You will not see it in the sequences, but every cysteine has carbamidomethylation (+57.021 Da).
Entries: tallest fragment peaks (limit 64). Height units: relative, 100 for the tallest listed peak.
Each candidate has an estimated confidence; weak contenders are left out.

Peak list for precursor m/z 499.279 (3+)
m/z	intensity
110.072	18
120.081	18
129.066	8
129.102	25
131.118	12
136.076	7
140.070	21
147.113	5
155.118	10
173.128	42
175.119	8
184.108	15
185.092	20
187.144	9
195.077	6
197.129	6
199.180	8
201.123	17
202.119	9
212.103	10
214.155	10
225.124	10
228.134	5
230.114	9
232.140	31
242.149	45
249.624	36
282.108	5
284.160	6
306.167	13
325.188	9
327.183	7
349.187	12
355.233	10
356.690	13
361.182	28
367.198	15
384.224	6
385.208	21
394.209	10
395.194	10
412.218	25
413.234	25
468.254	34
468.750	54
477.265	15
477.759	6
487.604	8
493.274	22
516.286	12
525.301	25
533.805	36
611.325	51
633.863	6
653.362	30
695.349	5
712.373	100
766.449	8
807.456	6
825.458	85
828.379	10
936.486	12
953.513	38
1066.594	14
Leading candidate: QTSIIQLTIHEGR, probability 99%
Modifications: none
Monoisotopic mass: 1494.8154 Da
Matched intensity: 73%
Bonds covered: 10 of 12
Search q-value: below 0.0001
From protein: Pseudouridine synthase (BATR1942_09460, A0ABN3ZA07)
Position in protein: 174-186
Species: Bacillus atrophaeus
Neutral mass: 1494.815 Da
Order not fixed by the main ion series: Q1-T2, S3-I4
Assigned peaks: 175.119 y_1; 232.140 y_2; 361.182 y_3; 249.624 y_4^2+; 611.325 y_5; 306.167 y_5^2+; 712.373 y_6; 356.690 y_6^2+; 825.458 y_7; 413.234 y_7^2+; 953.513 y_8; 477.265 y_8^2+; 1066.594 y_9; 533.805 y_9^2+; 633.863 y_11^2+; 230.114 b_2; 695.349 y_6-17; 807.456 y_7-18; 936.486 y_8-17; 468.254 y_8-18^2+; 468.750 y_8-17^2+; 212.103 b_2-18; 412.218 b_4-18; 525.301 b_5-18; 653.362 b_6-18; 766.449 b_7-18; 202.119 a_2; 493.274 p-18^3+; 173.128 internal SI-28; 201.123 internal SI; 214.155 internal IQ-28; 242.149 internal IQ; 355.233 internal IIQ; 110.072 H immonium

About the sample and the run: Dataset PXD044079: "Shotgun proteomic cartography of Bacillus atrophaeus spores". The sample was sourced from Bacillus atrophaeus ATCC 9372. Sample conditions: strain: ATCC 9372; material: spores; extract: SDS-PAGE single band, trypsin digest. Proteins were proteolysed with trypsin. Instrument | Q Exactive HF.